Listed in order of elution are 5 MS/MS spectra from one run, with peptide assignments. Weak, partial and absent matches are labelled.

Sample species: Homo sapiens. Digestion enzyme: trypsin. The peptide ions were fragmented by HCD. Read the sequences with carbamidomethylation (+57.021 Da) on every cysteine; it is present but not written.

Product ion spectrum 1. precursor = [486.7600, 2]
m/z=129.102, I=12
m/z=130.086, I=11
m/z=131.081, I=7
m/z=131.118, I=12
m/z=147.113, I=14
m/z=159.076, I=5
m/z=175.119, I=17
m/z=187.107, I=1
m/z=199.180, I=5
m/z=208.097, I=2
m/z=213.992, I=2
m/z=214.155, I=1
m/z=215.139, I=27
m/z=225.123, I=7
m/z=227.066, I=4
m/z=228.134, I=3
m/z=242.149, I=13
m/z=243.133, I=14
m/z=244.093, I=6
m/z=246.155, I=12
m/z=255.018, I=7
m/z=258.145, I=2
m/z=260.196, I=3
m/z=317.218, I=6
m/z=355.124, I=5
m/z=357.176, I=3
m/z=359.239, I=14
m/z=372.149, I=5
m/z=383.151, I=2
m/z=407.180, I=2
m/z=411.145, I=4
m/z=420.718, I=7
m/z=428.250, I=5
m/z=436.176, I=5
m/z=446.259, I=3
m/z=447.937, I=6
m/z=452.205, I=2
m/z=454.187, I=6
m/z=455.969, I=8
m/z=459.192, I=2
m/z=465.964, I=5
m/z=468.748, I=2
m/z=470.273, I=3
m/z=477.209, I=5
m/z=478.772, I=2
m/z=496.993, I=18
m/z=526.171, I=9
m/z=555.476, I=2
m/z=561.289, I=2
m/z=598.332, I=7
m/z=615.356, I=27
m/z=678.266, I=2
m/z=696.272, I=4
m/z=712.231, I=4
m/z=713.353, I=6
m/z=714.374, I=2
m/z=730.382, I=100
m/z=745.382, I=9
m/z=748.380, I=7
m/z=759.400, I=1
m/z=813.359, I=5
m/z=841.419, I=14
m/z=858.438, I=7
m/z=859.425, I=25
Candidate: LQDQQLAR at M+1
Confidence: 65%
Competing matches: LQ(+0.98)DQQLAR (20%)
Identified fragments (best match): 175.119: y1, 246.155: y2, 359.239: y3, 615.356: y5, 730.382: y6, 858.438: y7, 242.149: b2, 357.176: b3, 470.273: y4-NH3, 598.332: y5-NH3, 713.353: y6-NH3, 841.419: y7-NH3, 420.718: y7-H2O^2, 225.123: b2-NH3, 214.155: a2, 244.093: int QD, 372.149: int QDQ

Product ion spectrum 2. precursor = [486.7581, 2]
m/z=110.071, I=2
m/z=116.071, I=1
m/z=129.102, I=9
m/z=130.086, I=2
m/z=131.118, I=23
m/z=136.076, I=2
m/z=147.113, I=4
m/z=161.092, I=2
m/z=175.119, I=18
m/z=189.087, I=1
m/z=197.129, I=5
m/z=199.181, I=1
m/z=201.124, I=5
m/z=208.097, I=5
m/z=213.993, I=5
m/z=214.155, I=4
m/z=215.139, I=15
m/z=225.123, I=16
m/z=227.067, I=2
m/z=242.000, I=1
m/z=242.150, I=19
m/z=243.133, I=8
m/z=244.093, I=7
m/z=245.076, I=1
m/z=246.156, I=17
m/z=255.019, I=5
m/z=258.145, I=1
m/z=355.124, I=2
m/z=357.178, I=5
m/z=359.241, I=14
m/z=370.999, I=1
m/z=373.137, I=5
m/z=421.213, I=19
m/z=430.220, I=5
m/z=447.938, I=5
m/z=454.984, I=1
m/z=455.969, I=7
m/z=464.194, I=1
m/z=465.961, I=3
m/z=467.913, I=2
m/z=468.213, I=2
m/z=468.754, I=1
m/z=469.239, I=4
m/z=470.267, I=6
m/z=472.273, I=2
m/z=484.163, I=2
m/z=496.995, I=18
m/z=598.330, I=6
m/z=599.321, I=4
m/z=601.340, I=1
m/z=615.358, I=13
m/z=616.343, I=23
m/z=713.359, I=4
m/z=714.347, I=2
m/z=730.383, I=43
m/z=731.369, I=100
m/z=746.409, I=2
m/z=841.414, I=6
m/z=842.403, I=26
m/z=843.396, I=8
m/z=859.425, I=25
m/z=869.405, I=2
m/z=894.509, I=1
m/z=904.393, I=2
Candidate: LQDQQ(+0.98)LAR
Confidence: 55%
Competing matches: LQDQ(+0.98)QLAR (45%)
Identified fragments (best match): 175.119: y1, 246.156: y2, 359.241: y3, 616.343: y5, 731.369: y6, 859.425: y7, 430.220: y7^2, 242.150: b2, 357.178: b3, 599.321: y5-NH3, 713.359: y6-H2O, 714.347: y6-NH3, 841.414: y7-H2O, 842.403: y7-NH3, 421.213: y7-H2O^2, 225.123: b2-NH3, 468.213: b4-NH3, 214.155: a2, 215.139: int Q(+0.98)L-CO, 243.133: int Q(+0.98)L, 244.093: int QD, 373.137: int DQQ(+0.98)

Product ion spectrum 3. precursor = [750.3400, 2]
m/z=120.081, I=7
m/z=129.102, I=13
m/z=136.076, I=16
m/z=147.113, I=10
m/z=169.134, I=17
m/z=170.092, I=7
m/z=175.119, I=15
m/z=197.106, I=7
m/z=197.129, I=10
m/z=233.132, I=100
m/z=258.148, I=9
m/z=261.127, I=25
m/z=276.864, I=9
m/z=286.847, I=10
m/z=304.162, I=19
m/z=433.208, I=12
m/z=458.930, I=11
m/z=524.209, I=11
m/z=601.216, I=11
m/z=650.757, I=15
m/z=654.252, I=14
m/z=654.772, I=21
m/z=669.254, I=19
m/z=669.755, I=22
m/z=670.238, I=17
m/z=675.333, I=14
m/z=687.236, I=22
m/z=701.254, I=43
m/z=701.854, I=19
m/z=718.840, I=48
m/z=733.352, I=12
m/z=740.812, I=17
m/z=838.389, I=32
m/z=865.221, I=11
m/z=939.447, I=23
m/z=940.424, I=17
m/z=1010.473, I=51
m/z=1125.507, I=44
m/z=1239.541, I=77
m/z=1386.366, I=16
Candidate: M(+15.99)LNDATYELEER
Confidence: 99%
Competing matches: nothing close
Identified fragments: 175.119: y1, 304.162: y2, 433.208: y3, 675.333: y5, 838.389: y6, 939.447: y7, 1010.473: y8, 1125.507: y9, 1239.541: y10, 261.127: b2, 197.129: b2-CH4SO, 233.132: a2, 136.076: imm. Y

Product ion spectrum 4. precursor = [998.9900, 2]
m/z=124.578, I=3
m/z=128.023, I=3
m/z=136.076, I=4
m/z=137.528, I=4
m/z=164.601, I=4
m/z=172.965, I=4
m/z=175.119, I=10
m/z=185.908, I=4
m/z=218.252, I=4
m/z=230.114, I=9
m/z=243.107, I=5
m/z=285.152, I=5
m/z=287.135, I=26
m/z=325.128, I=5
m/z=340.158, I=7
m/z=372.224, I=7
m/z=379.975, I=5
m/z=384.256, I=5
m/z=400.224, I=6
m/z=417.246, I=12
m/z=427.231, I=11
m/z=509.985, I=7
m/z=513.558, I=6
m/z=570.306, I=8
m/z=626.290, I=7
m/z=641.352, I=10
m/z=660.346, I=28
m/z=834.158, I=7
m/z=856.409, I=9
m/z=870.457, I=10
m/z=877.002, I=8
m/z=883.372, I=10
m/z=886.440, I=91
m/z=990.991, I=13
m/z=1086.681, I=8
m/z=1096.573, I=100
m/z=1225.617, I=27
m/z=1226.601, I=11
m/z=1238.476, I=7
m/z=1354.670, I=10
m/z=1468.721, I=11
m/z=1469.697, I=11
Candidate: TQGLQNEEPLPEGWEIR at M+1
Confidence: 60%
Competing matches: TQGLQN(+0.98)EEPLPEGWEIR (20%); TQGLQ(+0.98)NEEPLPEGWEIR (5%)
Identified fragments (best match): 175.119: y1, 417.246: y3, 660.346: y5, 886.440: y7, 1096.573: y9, 1225.617: y10, 1354.670: y11, 1468.721: y12, 230.114: b2, 287.135: b3, 400.224: b4, 883.372: b8-NH3, 372.224: a4, 243.107: int QN, 427.231: int QGLQ

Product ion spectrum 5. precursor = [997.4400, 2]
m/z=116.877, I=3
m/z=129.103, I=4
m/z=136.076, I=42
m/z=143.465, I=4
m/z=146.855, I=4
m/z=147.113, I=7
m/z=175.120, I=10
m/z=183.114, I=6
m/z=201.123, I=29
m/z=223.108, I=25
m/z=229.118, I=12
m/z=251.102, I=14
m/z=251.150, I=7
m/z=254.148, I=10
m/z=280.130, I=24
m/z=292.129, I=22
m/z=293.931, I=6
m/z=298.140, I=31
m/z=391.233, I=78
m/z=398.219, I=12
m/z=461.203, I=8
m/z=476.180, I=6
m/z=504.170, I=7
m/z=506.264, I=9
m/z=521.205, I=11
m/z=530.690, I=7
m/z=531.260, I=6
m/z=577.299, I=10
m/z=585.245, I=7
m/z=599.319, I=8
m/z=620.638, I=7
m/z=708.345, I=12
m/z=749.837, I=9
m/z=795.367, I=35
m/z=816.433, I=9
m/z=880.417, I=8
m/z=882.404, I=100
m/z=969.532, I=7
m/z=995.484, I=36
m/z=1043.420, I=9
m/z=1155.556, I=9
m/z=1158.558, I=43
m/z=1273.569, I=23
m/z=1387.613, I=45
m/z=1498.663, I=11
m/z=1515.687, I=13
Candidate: EVSYQNDYISSMADPFK
Confidence: 99%
Competing matches: nothing close
Identified fragments: 147.113: y1, 391.233: y3, 506.264: y4, 577.299: y5, 708.345: y6, 795.367: y7, 882.404: y8, 995.484: y9, 1158.558: y10, 1273.569: y11, 1387.613: y12, 1515.687: y13, 229.118: b2, 129.103: y1-H2O, 1498.663: y13-NH3, 749.837: y13-NH3^2, 298.140: b3-H2O, 461.203: b4-H2O, 201.123: a2, 223.108: int SY-CO, 251.102: int SY, 292.129: int YQ, 136.076: imm. Y